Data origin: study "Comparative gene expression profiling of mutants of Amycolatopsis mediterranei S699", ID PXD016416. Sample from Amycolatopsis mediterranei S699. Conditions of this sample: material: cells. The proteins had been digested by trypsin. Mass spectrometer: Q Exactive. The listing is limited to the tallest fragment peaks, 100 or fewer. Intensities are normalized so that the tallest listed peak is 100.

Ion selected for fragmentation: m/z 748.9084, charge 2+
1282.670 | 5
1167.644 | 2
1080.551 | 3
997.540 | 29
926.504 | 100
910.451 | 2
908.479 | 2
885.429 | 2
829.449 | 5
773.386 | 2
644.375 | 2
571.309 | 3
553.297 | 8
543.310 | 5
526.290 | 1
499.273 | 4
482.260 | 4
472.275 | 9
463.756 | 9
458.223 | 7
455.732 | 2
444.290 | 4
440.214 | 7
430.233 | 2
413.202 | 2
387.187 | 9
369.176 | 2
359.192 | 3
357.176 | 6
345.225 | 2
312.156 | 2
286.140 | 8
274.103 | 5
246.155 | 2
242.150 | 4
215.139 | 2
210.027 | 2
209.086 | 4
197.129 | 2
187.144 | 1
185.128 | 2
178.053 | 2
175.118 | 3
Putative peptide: LTDGLAPGQAEVVAR (prob. 99%)
Modifications: none
Matched intensity: 83%
Bonds covered: 11 of 14
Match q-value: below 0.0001
Peak labels:
175.118 y1
185.128 int LA
187.144 a2
197.129 b2-18
215.139 b2
242.150 int GLA
246.155 y2
274.103 int TDG
286.140 int DGL
312.156 b3-18
345.225 y3
357.176 int DGLA
359.192 a4
369.176 b4-18
387.187 b4
444.290 y4
463.756 y9^2
482.260 b5-18
499.273 y10^2
543.310 a6
553.297 b6-18
571.309 b6
644.375 y6
829.449 y8
926.504 y9
997.540 y10
1167.644 y12
1282.670 y13